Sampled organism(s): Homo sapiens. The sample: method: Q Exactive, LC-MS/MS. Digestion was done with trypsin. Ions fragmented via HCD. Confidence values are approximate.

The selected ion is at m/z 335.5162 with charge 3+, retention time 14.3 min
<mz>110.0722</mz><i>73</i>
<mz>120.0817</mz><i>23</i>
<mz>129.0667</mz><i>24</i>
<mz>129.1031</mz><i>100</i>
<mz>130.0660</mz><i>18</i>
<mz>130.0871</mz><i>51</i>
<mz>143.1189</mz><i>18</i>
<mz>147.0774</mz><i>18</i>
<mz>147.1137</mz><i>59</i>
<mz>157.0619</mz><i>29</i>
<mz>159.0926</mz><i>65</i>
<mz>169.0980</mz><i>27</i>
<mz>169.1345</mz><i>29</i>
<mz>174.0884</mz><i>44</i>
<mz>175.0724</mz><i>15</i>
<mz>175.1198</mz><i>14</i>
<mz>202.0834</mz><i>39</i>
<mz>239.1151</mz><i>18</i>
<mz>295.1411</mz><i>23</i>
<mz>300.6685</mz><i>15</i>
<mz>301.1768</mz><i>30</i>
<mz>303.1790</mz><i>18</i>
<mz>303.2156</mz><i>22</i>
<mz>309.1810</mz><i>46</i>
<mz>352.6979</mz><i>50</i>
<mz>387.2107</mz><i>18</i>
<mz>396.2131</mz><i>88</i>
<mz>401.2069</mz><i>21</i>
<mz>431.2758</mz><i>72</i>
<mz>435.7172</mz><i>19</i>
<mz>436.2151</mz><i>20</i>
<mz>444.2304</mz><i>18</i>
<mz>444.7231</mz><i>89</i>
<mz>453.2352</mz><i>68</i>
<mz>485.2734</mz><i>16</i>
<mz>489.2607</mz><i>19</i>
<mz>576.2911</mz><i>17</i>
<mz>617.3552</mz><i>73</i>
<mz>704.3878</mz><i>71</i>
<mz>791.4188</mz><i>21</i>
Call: VNSSWQRK - secure
Mods: none
Monoisotopic mass: 1003.5199 Da
Precursor error: +6.8 ppm
Matched intensity: 72%
Source protein: Pyridoxal phosphate homeostasis protein (PLPBP, O94903)
Organism: Homo sapiens
Observed mass: 1003.527 Da
Identified fragments: 147.11 is y_1 +K; 303.22 is y_2 +R; 431.28 is y_3 +Q; 617.36 is y_4 +W; 309.18 is y_4^2; 704.39 is y_5 +S; 352.70 is y_5^2; 791.42 is y_6 +S; 396.21 is y_6^2; 453.24 is y_7^2 +N; 129.10 is y_1-H2O; 130.09 is y_1-NH3; 300.67 is y_4-NH3^2; 387.21 is y_6-H2O^2; 444.23 is y_7-H2O^2; 444.72 is y_7-NH3^2; 147.08 is internal-SS-CO; 157.06 is internal-SS-H2O; 174.09 is internal-NS-CO; 175.07 is internal-SS; 202.08 is internal-NS; 159.09 is imm. W